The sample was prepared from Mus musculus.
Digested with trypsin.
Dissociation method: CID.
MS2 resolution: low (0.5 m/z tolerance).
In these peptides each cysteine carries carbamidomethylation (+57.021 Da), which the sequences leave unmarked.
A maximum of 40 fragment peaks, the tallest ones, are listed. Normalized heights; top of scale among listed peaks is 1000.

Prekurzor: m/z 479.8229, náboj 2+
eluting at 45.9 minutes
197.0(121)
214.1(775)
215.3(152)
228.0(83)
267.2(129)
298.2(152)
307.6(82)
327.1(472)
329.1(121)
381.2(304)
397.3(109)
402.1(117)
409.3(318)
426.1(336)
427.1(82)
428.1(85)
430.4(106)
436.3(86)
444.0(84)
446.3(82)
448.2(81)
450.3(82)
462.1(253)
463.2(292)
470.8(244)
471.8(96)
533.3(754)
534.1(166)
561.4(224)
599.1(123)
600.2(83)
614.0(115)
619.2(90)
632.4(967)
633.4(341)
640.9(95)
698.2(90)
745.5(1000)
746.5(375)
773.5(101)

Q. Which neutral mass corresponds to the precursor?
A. 957.631 Da, calculated as (m/z − 1.00728) × 2.

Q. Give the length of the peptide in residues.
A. It has 9 residues.

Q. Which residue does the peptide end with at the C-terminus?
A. Lysine, K.

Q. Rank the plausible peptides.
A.
- VNIVPVIAK[Label:13C(6)] | 99%

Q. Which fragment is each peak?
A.
436.3,y4
533.3,y5
267.2,y5^2
632.4,y6
745.5,y7
430.4,y8^2
214.1,b2
327.1,b3
426.1,b4
197.0,b2-17
470.8,prec-18^2
427.1,b4 M+1
534.1,y5 M+1
633.4,y6 M+1
746.5,y7 M+1

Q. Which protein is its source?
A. Septin-2 (Septin2, P42208), residues 175 to 183; it is shared, with other genes numbering 1.

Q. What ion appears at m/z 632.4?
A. m/z 632.4: y6, the last 6 residues (VPVIAK), charge 1+.